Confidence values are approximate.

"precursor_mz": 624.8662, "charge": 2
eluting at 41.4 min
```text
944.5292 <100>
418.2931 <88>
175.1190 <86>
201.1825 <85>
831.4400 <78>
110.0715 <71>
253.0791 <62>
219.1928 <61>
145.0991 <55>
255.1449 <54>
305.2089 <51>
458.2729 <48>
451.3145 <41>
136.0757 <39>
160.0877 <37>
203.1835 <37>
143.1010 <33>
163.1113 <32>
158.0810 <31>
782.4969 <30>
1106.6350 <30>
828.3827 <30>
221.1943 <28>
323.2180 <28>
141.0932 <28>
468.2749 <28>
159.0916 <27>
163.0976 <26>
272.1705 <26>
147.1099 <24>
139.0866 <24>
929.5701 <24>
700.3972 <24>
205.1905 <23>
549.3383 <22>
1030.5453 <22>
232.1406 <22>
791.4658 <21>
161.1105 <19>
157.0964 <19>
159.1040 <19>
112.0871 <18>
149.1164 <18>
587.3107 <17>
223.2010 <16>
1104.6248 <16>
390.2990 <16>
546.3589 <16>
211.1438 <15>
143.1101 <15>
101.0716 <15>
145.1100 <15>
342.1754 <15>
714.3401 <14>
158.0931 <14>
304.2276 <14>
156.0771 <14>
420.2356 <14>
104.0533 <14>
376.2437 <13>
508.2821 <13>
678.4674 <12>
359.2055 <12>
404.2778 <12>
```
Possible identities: {"[iTRAQ8plex]-IMLEVSPR": 0.99}
Mods: an iTRAQ 8-plex tag on the N-terminus
Chemical formula: C48[13C]7H97N14[15N]O15S
Theoretical neutral mass: 1247.7214 Da
Cleavages seen: 7 of 7
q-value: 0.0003
Taxon: Penaeus vannamei
Measured neutral mass: 1247.718 Da
Residues whose order the peaks leave open: none
Matched peaks: 104.0533 immonium M, 112.0871 immonium R-NH3, 158.0931 y1-NH3, 175.1190 y1, 255.1449 y2-NH3, 272.1705 y2, 342.1754 y3-NH3, 359.2055 y3, 390.2990 a1, 418.2931 b1, 458.2729 y4, 549.3383 b2, 587.3107 y5, 700.3972 y6, 791.4658 b4, 831.4400 y7

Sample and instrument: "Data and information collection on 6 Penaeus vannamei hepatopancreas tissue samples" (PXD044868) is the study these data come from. organism=Penaeus vannamei. Sample conditions: material: hepatopancreas; treatment: white spot syndrome virus infection; time: 12 h post infection. Digestion: trypsin. Run on Q Exactive HF.